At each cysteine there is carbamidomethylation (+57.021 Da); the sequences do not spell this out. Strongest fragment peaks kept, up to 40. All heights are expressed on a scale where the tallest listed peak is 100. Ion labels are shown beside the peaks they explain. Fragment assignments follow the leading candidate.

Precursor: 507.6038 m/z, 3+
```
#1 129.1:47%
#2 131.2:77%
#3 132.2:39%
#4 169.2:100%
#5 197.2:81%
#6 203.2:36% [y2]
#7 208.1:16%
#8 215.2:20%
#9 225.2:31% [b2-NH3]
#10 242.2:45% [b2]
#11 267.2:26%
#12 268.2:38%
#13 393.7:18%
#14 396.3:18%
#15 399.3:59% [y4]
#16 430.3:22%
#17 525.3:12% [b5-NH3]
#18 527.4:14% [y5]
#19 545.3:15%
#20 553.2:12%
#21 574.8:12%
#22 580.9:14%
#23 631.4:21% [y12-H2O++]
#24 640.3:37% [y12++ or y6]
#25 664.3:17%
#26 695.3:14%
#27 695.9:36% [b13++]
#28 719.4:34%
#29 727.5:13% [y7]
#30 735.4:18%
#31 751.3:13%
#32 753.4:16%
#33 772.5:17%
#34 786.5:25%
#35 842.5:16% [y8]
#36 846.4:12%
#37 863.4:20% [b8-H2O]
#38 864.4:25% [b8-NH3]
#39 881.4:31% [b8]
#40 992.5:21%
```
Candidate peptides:
  LQENGHDSLKPVAI (prob. 99%)
Chemical formula: C66H109N19O22; Precursor mass error: -6.5 ppm; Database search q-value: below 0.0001; Source protein: Plant heme peroxidase family profile domain-containing protein (AB1Y20_001053, A0AB34K9R8); Taxon: Prymnesium parvum; Precursor neutral mass: 1519.790 Da; Order taken from the database: L1-Q2, E3-H6, P11-V12

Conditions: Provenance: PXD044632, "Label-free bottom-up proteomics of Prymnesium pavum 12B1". Source organism: Prymnesium parvum. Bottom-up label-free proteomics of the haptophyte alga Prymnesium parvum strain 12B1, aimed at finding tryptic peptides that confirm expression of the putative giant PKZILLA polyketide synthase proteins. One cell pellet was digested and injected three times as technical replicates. Sample details: strain: 12B1; material: lyophilized cell pellet; extract: tryptic peptides (urea/SDS lysate). The digest was prepared with trypsin. Run on Orbitrap Fusion, fragmented with HCD. Fragment masses are of low resolution, good to about 0.5 m/z.